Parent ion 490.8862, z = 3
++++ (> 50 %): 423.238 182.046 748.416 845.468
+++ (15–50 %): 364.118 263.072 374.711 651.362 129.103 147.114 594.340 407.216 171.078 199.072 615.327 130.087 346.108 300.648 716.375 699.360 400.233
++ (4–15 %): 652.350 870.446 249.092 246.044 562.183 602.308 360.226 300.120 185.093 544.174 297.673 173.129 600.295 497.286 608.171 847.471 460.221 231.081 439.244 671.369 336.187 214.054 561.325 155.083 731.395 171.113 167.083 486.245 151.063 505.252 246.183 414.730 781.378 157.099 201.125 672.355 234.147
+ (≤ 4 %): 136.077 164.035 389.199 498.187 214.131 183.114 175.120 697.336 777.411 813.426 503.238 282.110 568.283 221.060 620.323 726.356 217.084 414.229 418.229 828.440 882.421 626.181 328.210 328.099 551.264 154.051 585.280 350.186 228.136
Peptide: DM[+15.9949]TM[+15.9949]DPPGPHNVK - 99%
PTMs: oxidation on M2 and oxidation on M4 | Formula: C60H95N17O22S2 | Precursor mass error: +6.0 ppm | Matched intensity: 58% | Bonds covered: 10 of 12 | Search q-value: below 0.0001 | Observed mass: 1469.637 Da
Fragment matches: 129.103 is y1-H2O | 130.087 is y1-NH3 | 147.114 is y1 | 155.083 is internal-PG | 199.072 is b2-CH4SO | 231.081 is internal-M[+15.9949]T-H2O | 246.183 is y2 | 249.092 is internal-M[+15.9949]T | 263.072 is b2 | 297.673 is y5^2 | 300.120 is b3-CH4SO | 346.108 is b3-H2O | 360.226 is y3 | 364.118 is b3 | 374.711 is y7^2 | 389.199 is internal-PGPH | 423.238 is y8^2 | 497.286 is y4 | 503.238 is internal-PGPHN | 562.183 is b5-CH4SO | 594.340 is y5 | 600.295 is internal-PPGPHN | 602.308 is internal-PGPHNV | 608.171 is b5-H2O | 626.181 is b5 | 651.362 is y6 | 731.395 is y7-NH3 | 748.416 is y7 | 828.440 is y8-NH3 | 845.468 is y8

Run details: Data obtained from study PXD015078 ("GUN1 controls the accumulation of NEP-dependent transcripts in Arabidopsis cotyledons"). In terms of species, the sample is from Arabidopsis thaliana. Recorded for this sample: strain: Col-0; genotype: wild type; material: seedlings (cotyledons); treatment: lincomycin; time: 6 days after sowing; extract: soluble protein fraction. Proteolysis: trypsin. Run on Q Exactive.